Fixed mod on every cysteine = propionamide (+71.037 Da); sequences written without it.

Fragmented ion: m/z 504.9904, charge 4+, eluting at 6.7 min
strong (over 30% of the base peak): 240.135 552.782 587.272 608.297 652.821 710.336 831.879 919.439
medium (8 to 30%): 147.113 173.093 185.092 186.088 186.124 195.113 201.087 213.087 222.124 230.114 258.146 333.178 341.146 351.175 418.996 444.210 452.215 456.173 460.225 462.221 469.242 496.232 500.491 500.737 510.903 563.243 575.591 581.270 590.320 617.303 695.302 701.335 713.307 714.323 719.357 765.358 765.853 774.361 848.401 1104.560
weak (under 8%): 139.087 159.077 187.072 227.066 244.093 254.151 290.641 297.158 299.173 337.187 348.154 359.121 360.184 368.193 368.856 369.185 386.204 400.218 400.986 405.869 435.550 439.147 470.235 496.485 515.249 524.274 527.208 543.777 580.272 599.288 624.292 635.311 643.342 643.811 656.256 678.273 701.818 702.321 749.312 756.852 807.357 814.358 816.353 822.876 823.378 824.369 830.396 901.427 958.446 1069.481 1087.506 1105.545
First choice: EKPDQDAEGKAEEKEGEK, probability 0.99
Mods: none
Error: +2.0 ppm
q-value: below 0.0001
Protein match: Brain acid soluble protein 1 (BASP1, P80723)
Measured neutral mass: 2015.932 Da
Fragment annotation: 147.11: y(1), 159.08: internal DA-CO, 173.09: internal AE-CO, 185.09: internal PD-CO, 186.12: internal GK, 187.07: internal DA, 201.09: internal AE, 213.09: internal PD, 240.14: b(2)-H2O, 244.09: internal DQ, 258.15: b(2), 290.64: b(5)-H2O^2, 333.18: y(3), 337.19: b(3)-H2O, 341.15: internal PDQ, 348.15: b(6)-H2O^2, 351.18: y(6)-H2O^2, 359.12: internal DQD, 360.18: y(6)^2, 368.86: y(10)^3, 386.20: internal AEGK, 435.55: y(12)^3, 444.21: y(4)-H2O, 452.22: b(4)-H2O, 456.17: internal PDQD, 460.23: y(8)^2, 462.22: y(4), 469.24: internal KPDQ, 500.49: precursor-H2O^4, 500.74: precursor-NH3^4, 524.27: y(9)^2, 527.21: internal PDQDA, 543.78: y(10)-H2O^2, 552.78: y(10)^2, 580.27: b(5)-H2O, 581.27: b(16)^3, 587.27: y(16)^3, 590.32: y(5), 608.30: y(11)-H2O^2, 617.30: y(11)^2, 643.81: y(12)-H2O^2, 652.82: y(12)^2, 656.26: internal PDQDAE, 695.30: b(6)-H2O, 701.82: y(13)-NH3^2, 702.32: y(13)-NH3^2 M+1, 710.34: y(13)^2, 713.31: b(6), 714.32: b(13)^2, 719.36: y(6), 765.36: y(14)-H2O^2, 765.85: y(14)-NH3^2, 774.36: y(14)^2, 822.88: y(15)-H2O^2, 823.38: y(15)-H2O^2 M+1, 830.40: y(7)-H2O, 831.88: y(15)^2, 848.40: y(7), 901.43: y(8)-H2O, 919.44: y(8), 1104.56: y(10)

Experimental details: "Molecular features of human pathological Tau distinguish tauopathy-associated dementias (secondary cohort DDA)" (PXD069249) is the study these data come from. The sample is from Homo sapiens. Recorded for this sample: material: brain tissue, Brodmann area 39; extract: sarkosyl-insoluble fraction; clinical group: Pick's disease. The digesting enzyme was trypsin. MS instrument: Q Exactive HF | fragmentation: HCD.